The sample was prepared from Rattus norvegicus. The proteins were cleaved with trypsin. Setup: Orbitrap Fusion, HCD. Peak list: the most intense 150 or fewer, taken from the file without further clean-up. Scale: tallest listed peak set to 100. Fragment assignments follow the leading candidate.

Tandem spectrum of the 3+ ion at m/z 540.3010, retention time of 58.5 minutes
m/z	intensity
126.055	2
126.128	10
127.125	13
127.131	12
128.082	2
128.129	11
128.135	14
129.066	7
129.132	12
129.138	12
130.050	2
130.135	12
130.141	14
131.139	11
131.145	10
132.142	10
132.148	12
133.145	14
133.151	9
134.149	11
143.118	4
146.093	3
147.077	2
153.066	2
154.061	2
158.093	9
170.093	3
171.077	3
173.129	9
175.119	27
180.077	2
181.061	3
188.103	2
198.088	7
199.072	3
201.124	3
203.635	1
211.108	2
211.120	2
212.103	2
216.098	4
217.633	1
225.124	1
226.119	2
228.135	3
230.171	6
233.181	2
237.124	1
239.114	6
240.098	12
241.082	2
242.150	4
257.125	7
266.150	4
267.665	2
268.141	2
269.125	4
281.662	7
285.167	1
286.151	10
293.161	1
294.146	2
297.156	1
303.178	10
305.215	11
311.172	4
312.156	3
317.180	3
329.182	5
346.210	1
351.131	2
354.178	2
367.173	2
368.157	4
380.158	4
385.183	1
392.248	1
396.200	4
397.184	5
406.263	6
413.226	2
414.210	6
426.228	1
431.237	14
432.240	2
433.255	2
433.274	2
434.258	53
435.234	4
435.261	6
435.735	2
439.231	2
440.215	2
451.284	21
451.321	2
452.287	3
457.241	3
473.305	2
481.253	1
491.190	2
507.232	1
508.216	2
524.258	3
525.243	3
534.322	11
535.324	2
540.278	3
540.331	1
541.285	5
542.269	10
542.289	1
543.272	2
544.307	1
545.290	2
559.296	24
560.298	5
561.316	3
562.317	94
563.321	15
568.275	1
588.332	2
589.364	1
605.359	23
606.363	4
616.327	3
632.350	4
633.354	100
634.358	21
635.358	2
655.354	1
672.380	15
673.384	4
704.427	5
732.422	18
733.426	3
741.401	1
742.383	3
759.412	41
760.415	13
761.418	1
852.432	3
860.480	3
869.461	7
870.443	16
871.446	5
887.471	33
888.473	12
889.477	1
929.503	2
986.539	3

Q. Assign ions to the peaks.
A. 633.354 (b3) | 562.317 (b2) | 434.258 (b1) | 759.412 (y6) | 887.471 (y7) | 175.119 (y1) | 559.296 (y4) | 605.359 (a3) | 634.358 (b3 iso1) | 732.422 (b4) | 870.443 (y7-17) | 563.321 (b2 iso1) | 672.380 (y5) | 431.237 (y3) | 128.135 (reporter) | 133.145 (reporter) | 130.141 (reporter) | 127.125 (reporter) | 760.415 (y6 iso1) | 127.131 (reporter) | 129.138 (reporter) | 888.473 (y7 iso1) | 130.135 (reporter) | 129.132 (reporter) | 132.148 (reporter) | 134.149 (reporter) | 128.129 (reporter) | 305.215 (whole tag) | 131.139 (reporter) | 534.322 (a2) | 132.142 (reporter) | 126.128 (reporter) | 542.269 (y4-17) | 131.145 (reporter) | 303.178 (y2) | 286.151 (y2-17) | 133.151 (reporter) | 173.129 (internal-SL-28) | 158.093 (y1-17) | 257.125 (internal-QQ) | 869.461 (y7-18) | 198.088 (internal-QS-18) | 406.263 (a1) | 414.210 (y3-17) | 435.261 (b1 iso1) | 704.427 (a4) | 541.285 (y4-18) | 329.182 (internal-QSL) | 560.298 (y4 iso1) | 871.446 (y7-17 iso1) | 242.150 (internal-LQ) | 435.234 (y7-18^2+) | 673.384 (y5 iso1) | 311.172 (internal-QSL-18) | 606.363 (a3 iso1) | 216.098 (internal-QS) | 733.426 (b4 iso1) | 616.327 (b3-17) | 228.135 (internal-VQ) | 742.383 (y6-17) | 201.124 (internal-SL) | 986.539 (y8) | 860.480 (b5) | 457.241 (internal-QSLQ) | 929.503 (b6-18) | 543.272 (y4-17 iso1) | 188.103 (internal-QS-28) | 413.226 (y3-18) | 432.240 (y3 iso1) | 435.735 (y7-18^2+ iso1) | 545.290 (b2-17) | 535.324 (a2 iso1) | 635.358 (b3 iso2) | 889.477 (y7 iso2) | 385.183 (internal-QQQ) | 285.167 (y2-18) | 544.307 (b2-18) | 761.418 (y6 iso2) | 655.354 (y5-17) | 741.401 (y6-18) | 542.289 (y4-18 iso1)

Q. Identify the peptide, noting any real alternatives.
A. [+304.2071]-EQAVQSLQQQR [very high, 99%]

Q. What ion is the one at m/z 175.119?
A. m/z 175.119 is y1: the last residue (R), charge 1+.

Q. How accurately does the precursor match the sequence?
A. Taking 540.2993 as the calculated m/z, the error equals +3.2 ppm.

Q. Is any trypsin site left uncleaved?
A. Missed cleavages: none.